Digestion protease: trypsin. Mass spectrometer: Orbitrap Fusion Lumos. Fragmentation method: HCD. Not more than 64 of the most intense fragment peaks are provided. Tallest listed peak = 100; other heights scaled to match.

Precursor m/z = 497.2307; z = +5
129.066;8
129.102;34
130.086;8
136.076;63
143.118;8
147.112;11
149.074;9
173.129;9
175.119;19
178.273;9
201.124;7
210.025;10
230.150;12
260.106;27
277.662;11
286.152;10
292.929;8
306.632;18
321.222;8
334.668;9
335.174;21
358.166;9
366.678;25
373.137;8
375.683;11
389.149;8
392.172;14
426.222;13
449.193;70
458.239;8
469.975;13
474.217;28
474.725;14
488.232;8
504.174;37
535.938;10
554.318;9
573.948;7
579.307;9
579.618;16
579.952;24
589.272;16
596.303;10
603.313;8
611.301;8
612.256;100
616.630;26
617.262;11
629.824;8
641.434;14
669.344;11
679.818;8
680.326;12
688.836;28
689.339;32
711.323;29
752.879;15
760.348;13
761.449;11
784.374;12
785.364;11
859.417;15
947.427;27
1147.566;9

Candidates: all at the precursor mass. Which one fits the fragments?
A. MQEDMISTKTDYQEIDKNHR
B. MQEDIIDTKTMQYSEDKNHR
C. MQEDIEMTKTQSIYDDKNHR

Which one? C, MQEDIEMTKTQSIYDDKNHR. Match counts for b and y ions: 10 for A, 11 for B and 17 for C.

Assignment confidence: 99%
Peak annotations: 136.076 Imm-Y, 175.119 y1, 260.106 b2, 277.662 y4++, 335.174 y5++, 373.137 internal QED, 389.149 b3, 426.222 y3, 474.217 y7++, 504.174 b4, 535.938 y13+++, 554.318 y4, 579.618 y14+++, 579.952 y14+++ isotope, 617.262 b5, 669.344 y5, 680.326 y11-NH3++, 688.836 y11++, 689.339 y11++ isotope, 752.879 y12++, 784.374 y6, 947.427 y7